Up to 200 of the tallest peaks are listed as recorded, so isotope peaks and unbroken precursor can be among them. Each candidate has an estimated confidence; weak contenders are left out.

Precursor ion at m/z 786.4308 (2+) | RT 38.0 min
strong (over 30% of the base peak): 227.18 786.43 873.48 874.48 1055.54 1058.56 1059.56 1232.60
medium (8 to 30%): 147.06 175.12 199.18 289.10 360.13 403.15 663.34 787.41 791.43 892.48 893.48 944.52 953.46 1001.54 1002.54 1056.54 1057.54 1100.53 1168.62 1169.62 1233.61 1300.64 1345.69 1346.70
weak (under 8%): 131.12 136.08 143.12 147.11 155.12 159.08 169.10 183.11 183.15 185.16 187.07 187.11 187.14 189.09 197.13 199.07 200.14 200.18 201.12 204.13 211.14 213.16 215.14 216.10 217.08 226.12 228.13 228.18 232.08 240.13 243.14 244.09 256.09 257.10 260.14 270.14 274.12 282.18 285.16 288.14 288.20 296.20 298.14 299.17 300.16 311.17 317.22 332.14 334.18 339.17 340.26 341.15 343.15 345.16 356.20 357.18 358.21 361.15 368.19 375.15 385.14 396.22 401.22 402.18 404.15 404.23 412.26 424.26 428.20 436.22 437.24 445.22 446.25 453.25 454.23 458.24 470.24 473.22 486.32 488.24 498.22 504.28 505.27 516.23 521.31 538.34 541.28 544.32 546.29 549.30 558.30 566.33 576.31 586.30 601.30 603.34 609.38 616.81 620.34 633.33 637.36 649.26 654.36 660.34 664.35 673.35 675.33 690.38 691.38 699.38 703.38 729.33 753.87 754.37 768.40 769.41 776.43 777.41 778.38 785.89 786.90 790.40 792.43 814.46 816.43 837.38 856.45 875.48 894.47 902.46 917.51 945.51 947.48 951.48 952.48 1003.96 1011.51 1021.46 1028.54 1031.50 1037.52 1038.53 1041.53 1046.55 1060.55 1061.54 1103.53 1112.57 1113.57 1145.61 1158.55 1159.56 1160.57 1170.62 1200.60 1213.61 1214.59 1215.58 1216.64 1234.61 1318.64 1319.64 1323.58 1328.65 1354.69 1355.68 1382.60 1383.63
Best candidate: LLLC(+71.04)GGAPLSATTQR, very likely, 90%
Mods: propionamide on C4 | Molecular formula: C67H118N20O21S | Share of listed intensity explained: 48% | Bond coverage: 12 of 14 | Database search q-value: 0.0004 | From protein: Fatty acid CoA ligase Acsl3 (ACSL3, O95573) | Residues: 447-461 | Measured neutral mass: 1570.847 Da | Residues whose order the peaks leave open: T13-Q14
Ion assignments: 159.08 [int SA], 169.10 [int AP], 175.12 [y1], 183.11 [int LS-H2O], 183.15 [int PL-CO], 199.18 [a2], 200.18 [a2 13C], 201.12 [int LS], 211.14 [int PL], 226.12 [int GAP], 227.18 [b2], 228.18 [b2 13C], 232.08 [int C(+71.04)G], 260.14 [int LC(+71.04)-CO], 282.18 [int APL], 288.14 [int LC(+71.04)], 289.10 [int C(+71.04)GG], 340.26 [b3], 345.16 [int LC(+71.04)G], 360.13 [int C(+71.04)GGA], 401.22 [int LLC(+71.04)], 402.18 [int LC(+71.04)GG], 404.23 [y3], 437.24 [y8 2+], 458.24 [int LLC(+71.04)G], 505.27 [y4], 558.30 [y5-H2O], 576.31 [y5], 616.81 [y12 2+], 663.34 [y6], 664.35 [y6 13C], 673.35 [y13 2+], 699.38 [b7], 776.43 [y7], 856.45 [y8-NH3], 873.48 [y8], 874.48 [y8 13C], 875.48 [y8 13C2], 944.52 [y9], 945.51 [y9 13C], 1001.54 [y10], 1002.54 [y10 13C], 1041.53 [y11-NH3], 1058.56 [y11], 1059.56 [y11 13C], 1214.59 [y12-H2O], 1215.58 [y12-NH3], 1232.60 [y12], 1233.61 [y12 13C], 1234.61 [y12 13C2], 1345.69 [y13], 1346.70 [y13 13C]

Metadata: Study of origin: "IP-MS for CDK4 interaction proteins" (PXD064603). The sample derives from Homo sapiens. The enzyme used for digestion was trypsin. The mass spectrometer used was Orbitrap Fusion Lumos, with HCD as the fragmentation method.